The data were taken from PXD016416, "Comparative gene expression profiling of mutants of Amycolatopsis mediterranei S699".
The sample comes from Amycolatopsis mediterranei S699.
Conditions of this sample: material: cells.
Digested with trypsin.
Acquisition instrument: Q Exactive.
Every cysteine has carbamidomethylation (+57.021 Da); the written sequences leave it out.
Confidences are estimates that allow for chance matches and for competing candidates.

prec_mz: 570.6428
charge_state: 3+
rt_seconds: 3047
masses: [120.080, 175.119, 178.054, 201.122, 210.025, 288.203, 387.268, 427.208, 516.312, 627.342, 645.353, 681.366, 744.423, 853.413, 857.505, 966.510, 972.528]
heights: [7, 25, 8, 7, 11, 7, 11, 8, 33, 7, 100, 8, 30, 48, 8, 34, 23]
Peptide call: GDLRQPADLVEEVLR
Chance of being right: 0.99
Modifications: none
Formula: C73H124N22O25
Error: -2.5 ppm
Explained intensity: 89%
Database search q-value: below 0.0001
Precursor neutral mass: 1708.907 Da
Order not fixed by the main ion series: G1-A7
Explained peaks: {"175.119": "y_1", "288.203": "y_2", "387.268": "y_3", "427.208": "b_8^2", "516.312": "y_4", "627.342": "y_5-H2O", "645.353": "y_5", "744.423": "y_6", "853.413": "b_8", "857.505": "y_7", "966.510": "b_9", "972.528": "y_8"}